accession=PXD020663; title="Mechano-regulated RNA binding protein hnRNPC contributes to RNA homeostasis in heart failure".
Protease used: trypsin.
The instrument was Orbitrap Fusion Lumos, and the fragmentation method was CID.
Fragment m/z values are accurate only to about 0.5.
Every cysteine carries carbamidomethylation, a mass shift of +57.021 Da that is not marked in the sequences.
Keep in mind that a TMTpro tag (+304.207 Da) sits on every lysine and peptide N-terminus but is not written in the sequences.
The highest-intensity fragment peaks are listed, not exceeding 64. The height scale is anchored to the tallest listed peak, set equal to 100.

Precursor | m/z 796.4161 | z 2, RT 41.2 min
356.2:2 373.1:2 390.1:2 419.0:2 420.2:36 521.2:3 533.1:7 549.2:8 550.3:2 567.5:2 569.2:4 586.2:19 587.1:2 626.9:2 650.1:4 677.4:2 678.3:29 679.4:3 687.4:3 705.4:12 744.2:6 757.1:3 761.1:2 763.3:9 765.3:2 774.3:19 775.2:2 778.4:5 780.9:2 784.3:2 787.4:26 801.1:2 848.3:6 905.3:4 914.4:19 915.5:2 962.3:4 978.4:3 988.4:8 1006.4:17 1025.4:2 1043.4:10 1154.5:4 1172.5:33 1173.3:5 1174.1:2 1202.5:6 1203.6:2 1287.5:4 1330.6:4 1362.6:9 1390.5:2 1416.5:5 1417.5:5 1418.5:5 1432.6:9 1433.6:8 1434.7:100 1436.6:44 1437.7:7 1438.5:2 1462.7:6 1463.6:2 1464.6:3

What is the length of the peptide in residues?
12 residues long.

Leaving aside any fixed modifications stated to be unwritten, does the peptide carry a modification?
No reportable modification.

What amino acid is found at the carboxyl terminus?
The residue is arginine (R).

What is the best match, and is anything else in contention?
1. DEELGGTPVQSR (prob. 0.99)

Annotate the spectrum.
* 390.1 = y3
* 586.2 = y5
* 687.4 = y6
* 744.2 = y7
* 914.4 = y9
* 1043.4 = y10
* 1172.5 = y11
* 420.2 = b1
* 549.2 = b2
* 678.3 = b3
* 848.3 = b5
* 905.3 = b6
* 1006.4 = b7
* 1202.5 = b9
* 1330.6 = b10
* 569.2 = y5-NH3
* 1025.4 = y10-H2O
* 1154.5 = y11-H2O
* 774.3 = b4-NH3
* 988.4 = b7-H2O
* 521.2 = a2
* 650.1 = a3
* 763.3 = a4
* 978.4 = a7
* 787.4 = precursor-H2O^2+
* 550.3 = b2 isotope
* 587.1 = y5 isotope
* 679.4 = b3 isotope
* 775.2 = b4-NH3 isotope
* 915.5 = y9 isotope
* 1173.3 = y11 isotope
* 1203.6 = b9 isotope

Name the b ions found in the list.
b1, b2, b3, b5, b6, b7, b9 and b10.

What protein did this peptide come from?
Gelsolin (GSN, P06396), residues 514 to 525.